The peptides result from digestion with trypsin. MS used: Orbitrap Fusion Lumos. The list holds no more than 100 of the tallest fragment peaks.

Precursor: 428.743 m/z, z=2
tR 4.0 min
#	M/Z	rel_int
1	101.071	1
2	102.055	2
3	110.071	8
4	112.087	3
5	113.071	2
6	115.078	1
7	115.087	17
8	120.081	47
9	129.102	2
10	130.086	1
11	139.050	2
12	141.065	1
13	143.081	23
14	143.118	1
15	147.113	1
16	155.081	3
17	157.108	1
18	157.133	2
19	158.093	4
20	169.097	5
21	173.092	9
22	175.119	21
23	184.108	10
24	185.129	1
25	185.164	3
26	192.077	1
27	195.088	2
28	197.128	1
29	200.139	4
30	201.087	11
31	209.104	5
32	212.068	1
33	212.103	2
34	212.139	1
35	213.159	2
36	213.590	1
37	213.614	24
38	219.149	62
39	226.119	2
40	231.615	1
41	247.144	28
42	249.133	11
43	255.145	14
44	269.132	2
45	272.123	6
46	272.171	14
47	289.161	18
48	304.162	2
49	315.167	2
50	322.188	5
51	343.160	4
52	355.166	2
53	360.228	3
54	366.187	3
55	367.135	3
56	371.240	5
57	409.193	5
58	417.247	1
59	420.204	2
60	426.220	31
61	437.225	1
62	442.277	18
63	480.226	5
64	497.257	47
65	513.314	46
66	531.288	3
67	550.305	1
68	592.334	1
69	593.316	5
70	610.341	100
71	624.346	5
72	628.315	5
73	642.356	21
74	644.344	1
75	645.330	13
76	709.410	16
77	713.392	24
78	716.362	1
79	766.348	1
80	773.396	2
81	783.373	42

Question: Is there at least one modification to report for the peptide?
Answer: No, none.

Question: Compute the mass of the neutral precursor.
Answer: 855.471 Da; that is (m/z − 1.00728) times 2.

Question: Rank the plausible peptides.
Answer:
1. FVLAHGGR, probability 0.99

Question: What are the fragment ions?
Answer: 110.071 immonium H, 112.087 immonium R-NH3, 120.081 immonium F, 157.108 y1-H2O, 157.133 int(LA-CO), 158.093 y1-NH3, 175.119 y1, 185.129 int(LA), 185.164 int(VL-CO), 195.088 int(HG), 209.104 int(AH), 213.159 int(VL), 213.614 y4(2+), 219.149 a2, 247.144 b2, 249.133 y5(2+), 289.161 y3, 322.188 int(LAH), 360.228 b3, 409.193 y4-NH3, 426.220 y4, 480.226 y5-NH3, 497.257 y5, 593.316 y6-NH3, 610.341 y6, 709.410 y7

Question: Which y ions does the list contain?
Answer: y1, y3, y4, y5, y6 and y7.

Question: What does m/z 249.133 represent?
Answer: The identity of the m/z 249.133 peak is y5(2+): the last 5 residues (AHGGR), charge 2+.